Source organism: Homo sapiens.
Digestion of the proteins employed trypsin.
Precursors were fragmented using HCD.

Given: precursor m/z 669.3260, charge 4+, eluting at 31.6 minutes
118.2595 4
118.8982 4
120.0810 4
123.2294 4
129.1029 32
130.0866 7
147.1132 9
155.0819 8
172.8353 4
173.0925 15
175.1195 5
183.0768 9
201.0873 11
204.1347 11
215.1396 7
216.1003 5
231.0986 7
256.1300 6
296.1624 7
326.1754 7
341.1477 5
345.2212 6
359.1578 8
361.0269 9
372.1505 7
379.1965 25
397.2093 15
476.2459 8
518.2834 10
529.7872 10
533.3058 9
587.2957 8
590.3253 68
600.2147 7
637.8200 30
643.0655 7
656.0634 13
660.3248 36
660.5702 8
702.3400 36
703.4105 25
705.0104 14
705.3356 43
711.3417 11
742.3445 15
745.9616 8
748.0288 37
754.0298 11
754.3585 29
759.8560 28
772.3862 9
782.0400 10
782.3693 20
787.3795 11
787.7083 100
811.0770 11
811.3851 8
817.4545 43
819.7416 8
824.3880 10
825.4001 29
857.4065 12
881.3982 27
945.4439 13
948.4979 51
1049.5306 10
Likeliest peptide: EALTQ[Deamidated]QLKNEDETDRPSLESANGK, tentative; or EALTQQ[Deamidated]LKNEDETDRPSLESANGK, tentative; or EALTQQLKNEDETDRPSLESANGK at M+1, speculative
Protein: ADP-ribosylation factor-like protein 13B (ARL13B, Q3SXY8) | Taxon: Homo sapiens | Neutral mass: 2673.275 Da
Marked peaks (best match): 787.7083 = y21+++; 702.3400 = y13++; 129.1029 = y1-H2O; 637.8200 = y12++; 825.4001 = y22+++; 759.8560 = y14++; 881.3982 = y16++; 742.3445 = b13-H2O++; 173.0925 = a2; 397.2093 = b4-H2O; 945.4439 = y17++; 201.0873 = b2; 204.1347 = y2; 754.0298 = y20+++; 529.7872 = y10++; 183.0768 = b2-H2O; 147.1132 = y1; 587.2957 = y11++; 359.1578 = internal TQ[Deamidated]Q; 476.2459 = y5; 296.1624 = b3-H2O; 130.0866 = y1-NH3; 341.1477 = internal TQ[Deamidated]Q-H2O